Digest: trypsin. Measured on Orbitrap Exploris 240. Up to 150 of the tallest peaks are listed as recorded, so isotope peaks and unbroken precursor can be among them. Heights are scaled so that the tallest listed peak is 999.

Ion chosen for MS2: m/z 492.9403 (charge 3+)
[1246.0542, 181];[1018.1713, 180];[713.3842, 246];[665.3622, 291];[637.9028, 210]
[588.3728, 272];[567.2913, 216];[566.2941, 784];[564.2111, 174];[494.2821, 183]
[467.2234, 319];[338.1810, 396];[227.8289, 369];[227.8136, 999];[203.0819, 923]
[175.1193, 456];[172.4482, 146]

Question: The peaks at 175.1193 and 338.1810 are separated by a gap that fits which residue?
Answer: They sit 163.0617 apart, and that matches tyrosine (Y) (residue mass 163.0633).

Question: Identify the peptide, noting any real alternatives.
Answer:
1. LKDAGLDVVVEYR | confident

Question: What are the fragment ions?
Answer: y4+ (566.2941); y1+ (175.1193); y2+ (338.1810); y3+ (467.2234); y5+ (665.3622); b7+ (713.3842)

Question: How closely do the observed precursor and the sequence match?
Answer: The m/z calculates to 492.9401, so the error is +0.5 ppm.

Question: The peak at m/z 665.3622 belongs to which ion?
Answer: The peak at m/z 665.3622 comes from y5+, that is, the last 5 residues (VVEYR), charge 1+.

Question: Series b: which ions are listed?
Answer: b7.

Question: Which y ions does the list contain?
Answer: y1, y2, y3, y4 and y5.